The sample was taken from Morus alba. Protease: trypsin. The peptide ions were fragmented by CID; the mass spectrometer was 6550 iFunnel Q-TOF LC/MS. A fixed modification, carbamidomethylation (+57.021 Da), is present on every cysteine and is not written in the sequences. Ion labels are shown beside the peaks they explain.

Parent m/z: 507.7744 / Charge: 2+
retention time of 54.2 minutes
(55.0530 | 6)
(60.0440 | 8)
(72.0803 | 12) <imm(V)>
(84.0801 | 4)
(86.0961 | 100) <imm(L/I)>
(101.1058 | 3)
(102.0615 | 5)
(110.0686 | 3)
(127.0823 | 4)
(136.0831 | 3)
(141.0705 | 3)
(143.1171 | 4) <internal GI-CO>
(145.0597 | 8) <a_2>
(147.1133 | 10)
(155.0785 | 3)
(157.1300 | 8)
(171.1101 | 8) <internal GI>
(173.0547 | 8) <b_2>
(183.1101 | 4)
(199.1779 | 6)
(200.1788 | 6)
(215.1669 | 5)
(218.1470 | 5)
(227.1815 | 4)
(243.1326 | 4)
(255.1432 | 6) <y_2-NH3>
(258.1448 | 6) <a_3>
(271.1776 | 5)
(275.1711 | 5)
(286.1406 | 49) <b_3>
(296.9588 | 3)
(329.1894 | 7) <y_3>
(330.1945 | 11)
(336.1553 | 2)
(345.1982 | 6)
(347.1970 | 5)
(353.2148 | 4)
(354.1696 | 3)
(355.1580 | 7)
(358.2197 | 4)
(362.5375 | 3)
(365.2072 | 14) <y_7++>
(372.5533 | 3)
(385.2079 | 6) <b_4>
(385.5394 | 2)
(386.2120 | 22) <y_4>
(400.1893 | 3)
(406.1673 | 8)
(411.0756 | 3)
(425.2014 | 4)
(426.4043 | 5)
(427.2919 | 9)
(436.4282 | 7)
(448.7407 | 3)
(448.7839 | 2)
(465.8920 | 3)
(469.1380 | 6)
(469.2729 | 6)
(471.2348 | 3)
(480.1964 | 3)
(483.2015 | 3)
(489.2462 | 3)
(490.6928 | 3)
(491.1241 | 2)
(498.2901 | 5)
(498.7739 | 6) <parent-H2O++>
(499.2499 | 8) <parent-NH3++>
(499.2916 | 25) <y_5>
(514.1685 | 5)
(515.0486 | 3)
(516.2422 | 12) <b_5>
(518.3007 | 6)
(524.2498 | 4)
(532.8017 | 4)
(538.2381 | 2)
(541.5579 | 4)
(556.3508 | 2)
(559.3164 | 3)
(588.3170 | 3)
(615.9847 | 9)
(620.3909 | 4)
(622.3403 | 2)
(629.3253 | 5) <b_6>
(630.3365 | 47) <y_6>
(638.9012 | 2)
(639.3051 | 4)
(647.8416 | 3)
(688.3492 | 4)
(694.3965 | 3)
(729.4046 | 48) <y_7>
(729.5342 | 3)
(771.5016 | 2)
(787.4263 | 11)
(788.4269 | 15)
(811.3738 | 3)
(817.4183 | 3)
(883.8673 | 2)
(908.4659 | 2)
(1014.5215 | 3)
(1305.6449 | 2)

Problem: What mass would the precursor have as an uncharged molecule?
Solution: The expression (m/z − 1.00728) × 2 evaluates to 1013.534 Da.

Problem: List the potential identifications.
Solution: DGIVMLGGPR (prob. 0.99)

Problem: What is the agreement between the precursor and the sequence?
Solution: The calculated m/z equals 507.7737; accordingly, the error equals +1.4 ppm.

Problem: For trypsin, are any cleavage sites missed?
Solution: None.

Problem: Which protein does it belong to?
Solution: Peroxidase (L484_024421, W9SLL6, Morus notabilis), residues 135 to 144.